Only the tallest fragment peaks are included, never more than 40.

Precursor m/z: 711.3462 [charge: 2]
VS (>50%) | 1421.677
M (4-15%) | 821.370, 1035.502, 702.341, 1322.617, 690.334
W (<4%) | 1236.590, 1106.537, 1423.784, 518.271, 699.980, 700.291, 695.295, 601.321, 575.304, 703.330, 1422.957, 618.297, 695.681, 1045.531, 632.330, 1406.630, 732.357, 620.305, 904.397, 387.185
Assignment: VSEAK(hib)MDGIEEK - strong
Mods: hydroxyisobutyrylation on K5
Formula: C59H100N14O24S
Monoisotopic mass: 1420.6756 Da
Matched intensity: 85%
Order not shown by the fragments: I9-K12
Labelled peaks: parent 1421.677; y7 821.370; y8 1035.502; parent-18^2 702.341; y11 1322.617; y6 690.334; y9 1106.537; b5 601.321; y5 575.304; y10^2 618.297; b6 732.357; b8 904.397; b4 387.185

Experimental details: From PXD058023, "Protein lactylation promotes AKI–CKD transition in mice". The biological material was derived from Mus musculus. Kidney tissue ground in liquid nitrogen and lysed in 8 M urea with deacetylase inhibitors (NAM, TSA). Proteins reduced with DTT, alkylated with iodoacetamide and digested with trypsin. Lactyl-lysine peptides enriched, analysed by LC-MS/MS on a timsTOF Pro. The sample: material: kidney. The digesting enzyme was trypsin. Instrument | timsTOF Pro. Multiply charged fragments may be listed at their singly charged m/z, since the data were charge-deconvoluted.